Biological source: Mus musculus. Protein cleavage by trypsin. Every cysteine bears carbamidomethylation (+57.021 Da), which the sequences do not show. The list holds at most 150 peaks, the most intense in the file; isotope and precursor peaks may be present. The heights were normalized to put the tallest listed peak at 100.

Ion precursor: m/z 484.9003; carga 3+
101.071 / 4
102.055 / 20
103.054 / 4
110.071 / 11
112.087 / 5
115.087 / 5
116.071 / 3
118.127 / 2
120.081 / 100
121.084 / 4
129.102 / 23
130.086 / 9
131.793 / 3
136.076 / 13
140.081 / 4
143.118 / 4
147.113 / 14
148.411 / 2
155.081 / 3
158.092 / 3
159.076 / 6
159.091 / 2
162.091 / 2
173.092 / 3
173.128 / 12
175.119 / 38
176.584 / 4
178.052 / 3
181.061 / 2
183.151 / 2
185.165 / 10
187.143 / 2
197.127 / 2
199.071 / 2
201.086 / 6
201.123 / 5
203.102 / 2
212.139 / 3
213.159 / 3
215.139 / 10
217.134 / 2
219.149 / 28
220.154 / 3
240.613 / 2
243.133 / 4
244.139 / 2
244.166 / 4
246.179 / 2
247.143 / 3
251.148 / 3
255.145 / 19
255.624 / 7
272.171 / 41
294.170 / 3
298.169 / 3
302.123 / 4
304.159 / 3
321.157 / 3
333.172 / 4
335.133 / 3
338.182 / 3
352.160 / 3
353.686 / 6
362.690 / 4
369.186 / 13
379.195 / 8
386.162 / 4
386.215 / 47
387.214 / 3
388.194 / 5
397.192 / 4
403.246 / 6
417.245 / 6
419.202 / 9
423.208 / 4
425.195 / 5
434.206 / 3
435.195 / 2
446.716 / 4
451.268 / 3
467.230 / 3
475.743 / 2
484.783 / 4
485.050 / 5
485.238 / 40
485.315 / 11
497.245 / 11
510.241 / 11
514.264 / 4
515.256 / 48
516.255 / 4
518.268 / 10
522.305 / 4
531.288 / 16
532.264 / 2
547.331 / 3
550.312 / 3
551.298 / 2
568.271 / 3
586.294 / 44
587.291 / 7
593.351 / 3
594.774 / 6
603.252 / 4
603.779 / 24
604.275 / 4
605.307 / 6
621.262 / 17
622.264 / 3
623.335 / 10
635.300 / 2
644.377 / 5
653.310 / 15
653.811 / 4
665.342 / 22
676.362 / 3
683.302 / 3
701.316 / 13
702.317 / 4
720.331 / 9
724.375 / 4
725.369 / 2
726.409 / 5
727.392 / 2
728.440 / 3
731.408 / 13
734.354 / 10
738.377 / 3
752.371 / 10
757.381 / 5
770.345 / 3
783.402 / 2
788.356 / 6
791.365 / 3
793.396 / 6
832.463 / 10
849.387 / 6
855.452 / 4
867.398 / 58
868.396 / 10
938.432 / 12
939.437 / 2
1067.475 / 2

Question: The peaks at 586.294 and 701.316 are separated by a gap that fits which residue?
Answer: The gap amounts to 115.022; the matching residue is aspartate (D) at residue mass 115.027.

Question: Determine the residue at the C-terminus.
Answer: R (arginine).

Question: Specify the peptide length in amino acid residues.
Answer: 12 residues long.

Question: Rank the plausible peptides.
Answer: FVRFDSDAENPR - confident

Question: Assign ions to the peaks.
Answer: 120.081 immonium F, 867.398 b7, 515.256 y4, 386.215 y3, 586.294 y5, 272.171 y2, 175.119 y1, 219.149 a2, 603.779 y10^2, 665.342 b5, 102.055 immonium E, 255.145 y2-NH3, 653.310 y11^2, 369.186 y3-NH3, 701.316 y6, 938.432 b8, 497.245 y4-H2O, 518.268 internal-VRFD, 752.371 b6, 868.396 b7 13C, 734.354 b6-H2O, 419.202 internal-RFD, 788.356 y7, 594.774 y10-H2O^2, 849.387 b7-H2O, 403.246 b3, 201.086 internal-AE, 112.087 immonium R-NH3, 425.195 b7-H2O^2, 653.811 y11^2 13C, 724.375 a6, 702.317 y6 13C, 604.275 y10^2 13C, 121.084 immonium F 13C, 516.255 y4 13C, 333.172 b5^2, 386.162 y7-NH3^2, 247.143 b2, 434.206 b7^2, 158.092 y1-NH3, 550.312 b4, 220.154 a2 13C, 683.302 y6-H2O, 173.092 internal-AE-CO, 770.345 y7-H2O, 1067.475 b9, 939.437 b8 13C

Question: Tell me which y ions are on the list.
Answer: y1, y2, y3, y4, y5, y6, y7, y10 and y11.

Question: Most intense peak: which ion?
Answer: The ion observed at m/z 120.081 is immonium F. It represents the immonium ion of phenylalanine.